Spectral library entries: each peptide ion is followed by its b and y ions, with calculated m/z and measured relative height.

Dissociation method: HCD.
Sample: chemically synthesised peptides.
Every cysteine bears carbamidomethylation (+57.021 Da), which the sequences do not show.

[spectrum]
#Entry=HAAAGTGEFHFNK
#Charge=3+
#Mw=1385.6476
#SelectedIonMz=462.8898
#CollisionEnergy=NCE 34
MZ  I(rel)  Annotation
131.081  17  y2++
147.113  91  y1+
209.103  100  b2+
261.156  30  y2+
273.145  14  y4++
280.140  31  b3+
346.679  11  y5++
351.178  16  b4+
408.199  40  b5+
490.223  28  b10++
490.235  28  y8++
509.247  12  b6+
545.283  39  y4+
566.268  18  b7+
692.352  18  y5+
695.311  18  b8+
878.416  16  y7+

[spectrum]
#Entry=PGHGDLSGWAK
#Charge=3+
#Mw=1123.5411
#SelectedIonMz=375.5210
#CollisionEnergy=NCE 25
MZ  I(rel)  Annotation
146.574  6  b3++
147.113  19  y1+
155.081  1  b2+
175.085  3  b4++
202.618  2  y3++
218.150  27  y2+
231.129  3  y4++
232.598  100  b5++
274.645  13  y5++
289.140  13  b6++
292.140  7  b3+
331.187  2  y6++
332.656  14  b7++
349.162  5  b4+
361.167  2  b8++
404.229  14  y3+
454.206  3  b9++
461.251  63  y4+
464.189  81  b5+
485.741  1  y9++
489.725  1  b10++
514.251  9  y10++
548.283  86  y5+
577.273  16  b6+
661.367  11  y6+
664.305  2  b7+
721.326  7  b8+
776.394  2  y7+
833.415  3  y8+
907.406  2  b9+

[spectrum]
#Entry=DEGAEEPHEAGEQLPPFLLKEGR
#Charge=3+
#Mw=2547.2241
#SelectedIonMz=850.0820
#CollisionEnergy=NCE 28
MZ  I(rel)  Annotation
175.119  1  y1+
232.140  5  y2+
245.077  8  b2+
302.098  10  b3+
358.227  1  y6++
361.183  1  y3+
373.135  6  b4+
431.761  1  y7++
480.287  8  y8++
489.278  3  y4+
502.178  4  b5+
528.814  100  y9++
561.720  1  b11++
585.356  2  y10++
602.362  4  y5+
626.242  2  b12++
631.221  3  b6+
649.385  1  y11++
690.271  9  b13++
715.446  3  y6+
742.417  1  y13++
746.813  4  b14++
777.936  2  y14++
795.339  1  b15++
842.457  2  y15++
865.332  1  b8+
910.986  2  y16++
959.567  25  y8+
994.375  2  b9+
1024.034  2  y18++
1056.620  38  y9+
1065.412  2  b10+
1088.555  2  y19++
1122.433  1  b11+
1124.074  1  y20++
1152.585  4  y21++
1169.704  1  y10+
1251.476  3  b12+
1379.535  4  b13+
1492.619  2  b14+

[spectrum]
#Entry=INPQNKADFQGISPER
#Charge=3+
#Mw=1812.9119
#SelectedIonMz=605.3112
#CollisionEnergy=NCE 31
MZ  I(rel)  Annotation
175.119  22  y1+
201.111  4  y3++
228.134  65  b2+
244.627  5  y4++
301.169  1  y5++
304.162  3  y2+
325.187  1  b3+
393.709  2  y7++
401.214  46  y3+
467.243  2  y8++
488.246  90  y4+
514.762  1  b9++
601.330  19  y5+
607.302  1  b11++
624.323  5  y11++
658.352  100  y6+
681.344  16  y12++
745.373  8  y13++
786.410  22  y7+
793.900  90  y14++
850.921  5  y15++
881.448  2  b8+
933.479  13  y8+
1028.516  1  b9+
1048.506  14  y9+
1119.543  21  y10+
1247.638  5  y11+
1361.681  10  y12+
1413.712  1  b13+

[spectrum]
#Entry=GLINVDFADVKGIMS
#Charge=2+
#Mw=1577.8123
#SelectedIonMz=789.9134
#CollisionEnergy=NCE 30
MZ  I(rel)  Annotation
106.050  4  y1+
171.113  40  b2+
237.090  71  y2+
284.197  58  b3+
398.240  52  b4+
497.308  47  b5+
535.291  89  y5+
612.335  8  b6+
615.330  4  b12++
634.359  36  y6+
648.319  3  y12++
749.386  37  y7+
759.404  8  b7+
820.423  49  y8+
830.441  7  b8+
967.492  41  y9+
1044.536  5  b10+
1082.519  100  y10+
1172.631  8  b11+
1181.587  28  y11+
1229.652  21  b12+
1295.630  39  y12+
1342.737  25  b13+
1408.714  3  y13+

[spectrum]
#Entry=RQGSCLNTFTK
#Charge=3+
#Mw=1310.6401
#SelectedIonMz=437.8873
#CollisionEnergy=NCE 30
MZ  I(rel)  Annotation
147.113  40  y1+
215.114  2  b4++
248.160  31  y2+
285.167  9  b2+
342.188  20  b3+
395.229  18  y3+
429.220  44  b4+
459.217  3  b8++
496.277  30  y4+
589.251  100  b5+
610.320  55  y5+
702.335  14  b6+
723.404  19  y6+
816.378  4  b7+

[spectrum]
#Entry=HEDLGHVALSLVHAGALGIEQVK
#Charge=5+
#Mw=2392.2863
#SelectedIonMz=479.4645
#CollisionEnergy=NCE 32
MZ  I(rel)  Annotation
147.113  22  y1+
246.181  25  y2+
308.687  7  y5++
345.154  78  b6++
374.240  9  y3+
382.136  9  b3+
394.688  37  b7++
430.206  49  b8++
470.249  28  b13+++
486.749  16  b9++
493.928  21  b14+++
503.282  100  y4+
512.935  77  b15+++
530.265  21  b10++
536.615  76  b16+++
552.241  11  b5+
586.807  12  b11++
593.316  9  b18+++
616.366  13  y5+
636.341  24  b12++
673.388  21  y6+
689.300  23  b6+
768.900  14  b15++
804.418  17  b16++
1271.674  11  b12+

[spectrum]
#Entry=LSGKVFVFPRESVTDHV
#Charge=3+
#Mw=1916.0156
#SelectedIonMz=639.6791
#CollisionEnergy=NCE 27
MZ  I(rel)  Annotation
118.086  3  y1+
201.123  14  b2+
255.145  31  y2+
258.145  1  b3+
370.172  5  y3+
386.240  15  b4+
471.220  3  y4+
485.308  24  b5+
520.262  9  y9++
593.796  22  y10++
632.377  5  b6+
643.330  20  y11++
657.320  2  y6+
674.375  2  b12++
716.865  100  y12++
723.909  3  b13++
731.445  6  b7+
766.399  89  y13++
774.433  4  b14++
830.446  8  y14++
831.946  67  b15++
858.957  40  y15++
878.513  4  b8+
900.476  6  b16++
902.473  22  y16++
1039.517  4  y9+
1186.585  5  y10+

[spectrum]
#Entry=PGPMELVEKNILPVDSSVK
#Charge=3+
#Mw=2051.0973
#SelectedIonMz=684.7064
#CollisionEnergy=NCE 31
MZ  I(rel)  Annotation
147.113  7  y1+
155.081  9  b2+
246.181  1  y2+
252.134  3  b3+
333.213  3  y3+
366.200  12  y7++
383.175  5  b4+
420.245  11  y4+
512.217  11  b5+
535.272  6  y5+
548.279  14  b10++
600.353  3  y11++
604.821  8  b11++
625.301  11  b6+
634.341  5  y6+
661.363  2  b12++
724.370  13  b7+
731.393  100  y7+
770.951  3  y14++
835.472  2  y15++
844.477  27  y8+
853.412  12  b8+
900.992  1  y16++
949.519  6  y17++
957.562  10  y9+
978.030  10  y18++
981.507  11  b9+
1071.604  10  y10+
1095.550  3  b10+
1199.699  3  y11+
1208.634  3  b11+
1321.718  1  b12+